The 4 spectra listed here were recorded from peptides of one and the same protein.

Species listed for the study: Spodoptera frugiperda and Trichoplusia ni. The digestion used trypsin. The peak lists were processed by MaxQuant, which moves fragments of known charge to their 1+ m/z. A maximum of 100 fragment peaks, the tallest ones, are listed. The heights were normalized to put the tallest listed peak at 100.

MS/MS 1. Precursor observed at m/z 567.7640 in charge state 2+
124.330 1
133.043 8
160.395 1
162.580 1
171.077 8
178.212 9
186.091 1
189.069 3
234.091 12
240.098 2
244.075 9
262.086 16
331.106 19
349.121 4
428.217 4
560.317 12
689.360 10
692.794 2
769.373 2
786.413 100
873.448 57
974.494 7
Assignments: 560.317 = y5, 689.360 = y6, 786.413 = y7, 873.448 = y8, 974.494 = y9, 262.086 = b2, 349.121 = b3, 428.217 = y8-H2O^2+, 244.075 = b2-H2O, 331.106 = b3-H2O, 133.043 = a1, 234.091 = a2
Interpretation: C[+57.0215]TSPEGLQSR
Probability correct: 99%

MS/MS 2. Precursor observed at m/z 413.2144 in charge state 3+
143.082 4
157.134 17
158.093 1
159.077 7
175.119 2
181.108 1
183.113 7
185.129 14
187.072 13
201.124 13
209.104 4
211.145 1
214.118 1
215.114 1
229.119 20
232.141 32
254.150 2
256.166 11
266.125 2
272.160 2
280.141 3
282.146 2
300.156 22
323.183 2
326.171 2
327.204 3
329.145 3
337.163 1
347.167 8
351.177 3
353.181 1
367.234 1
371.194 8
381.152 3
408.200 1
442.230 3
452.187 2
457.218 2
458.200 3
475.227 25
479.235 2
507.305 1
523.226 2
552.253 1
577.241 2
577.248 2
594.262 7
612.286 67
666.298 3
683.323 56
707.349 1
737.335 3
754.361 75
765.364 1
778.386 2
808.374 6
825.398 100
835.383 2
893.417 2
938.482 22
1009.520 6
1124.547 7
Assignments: 175.119 = y1, 232.141 = y2, 347.167 = y3, 475.227 = y4, 612.286 = y5, 683.323 = y6, 754.361 = y7, 825.398 = y8, 938.482 = y9, 1009.520 = y10, 1124.547 = y11, 229.119 = b2, 300.156 = b3, 158.093 = y1-NH3, 215.114 = y2-NH3, 457.218 = y4-H2O, 458.200 = y4-NH3, 666.298 = y6-NH3, 737.335 = y7-NH3, 808.374 = y8-NH3, 282.146 = b3-H2O, 201.124 = a2, 272.160 = a3, 143.082 = internal-AA, 157.134 = internal-AL-CO, 159.077 = internal-DA-CO, 181.108 = internal-AH-CO, 185.129 = internal-AL, 187.072 = internal-DA, 209.104 = internal-AH, 214.118 = internal-AAA, 256.166 = internal-ALA, 266.125 = internal-HQ, 280.141 = internal-AAH, 327.204 = internal-ALAA, 337.163 = internal-AHQ, 351.177 = internal-AAAH, 371.194 = internal-DALA, 381.152 = internal-HQD, 408.200 = internal-AAHQ, 452.187 = internal-AHQD
Interpretation: IDALAAAHQDGR
Probability correct: 99%

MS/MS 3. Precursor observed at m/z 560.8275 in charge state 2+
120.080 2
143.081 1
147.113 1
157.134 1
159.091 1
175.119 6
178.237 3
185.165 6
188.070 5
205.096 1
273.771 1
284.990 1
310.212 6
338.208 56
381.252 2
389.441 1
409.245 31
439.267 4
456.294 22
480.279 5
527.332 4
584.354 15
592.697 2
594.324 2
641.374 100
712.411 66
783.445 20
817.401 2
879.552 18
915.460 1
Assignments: 175.119 = y1, 456.294 = y4, 527.332 = y5, 584.354 = y6, 641.374 = y7, 712.411 = y8, 783.445 = y9, 338.208 = b3, 409.245 = b4, 480.279 = b5, 594.324 = b7, 439.267 = y4-NH3, 310.212 = a3, 381.252 = a4, 143.081 = internal-AA
Interpretation: [-17.0265]-QLLAAGGAPALR
Probability correct: 99%

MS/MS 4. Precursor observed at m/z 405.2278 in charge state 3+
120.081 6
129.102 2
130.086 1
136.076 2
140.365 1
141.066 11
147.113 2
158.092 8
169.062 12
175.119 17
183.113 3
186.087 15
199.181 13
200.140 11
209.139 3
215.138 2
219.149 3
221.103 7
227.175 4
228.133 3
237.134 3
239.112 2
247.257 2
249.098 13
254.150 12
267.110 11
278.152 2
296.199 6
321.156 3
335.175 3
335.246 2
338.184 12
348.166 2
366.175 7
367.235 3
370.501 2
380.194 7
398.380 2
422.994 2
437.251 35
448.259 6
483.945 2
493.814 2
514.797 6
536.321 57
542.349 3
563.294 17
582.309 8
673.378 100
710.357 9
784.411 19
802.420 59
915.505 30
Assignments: 175.119 = y1, 338.184 = y2, 437.251 = y3, 536.321 = y4, 673.378 = y5, 802.420 = y6, 915.505 = y7, 514.797 = y8^2+, 186.087 = b2, 321.156 = y2-NH3, 784.411 = y6-H2O, 169.062 = b2-NH3, 158.092 = a2, 199.181 = internal-LL-CO, 200.140 = internal-NL-CO, 209.139 = internal-HV-CO, 227.175 = internal-LL, 228.133 = internal-NL, 237.134 = internal-HV, 239.112 = internal-EH-CO, 249.098 = internal-EH-H2O, 267.110 = internal-EH, 348.166 = internal-EHV-H2O, 366.175 = internal-EHV, 380.194 = internal-LEH, 136.076 = imm. Y
Interpretation: ANLLEHVVYR
Probability correct: 99%

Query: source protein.
Phosphoacetylglucosamine mutase (LOC113495499, A0A7E5VP73, Trichoplusia ni).

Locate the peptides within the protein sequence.
ANLLEHVVYR (36-45), QLLAAGGAPALR (316-327), CTSPEGLQSR (477-486), IDALAAAHQDGR (487-498).

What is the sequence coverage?
The covered part amounts to 44 of 548 residues (8%).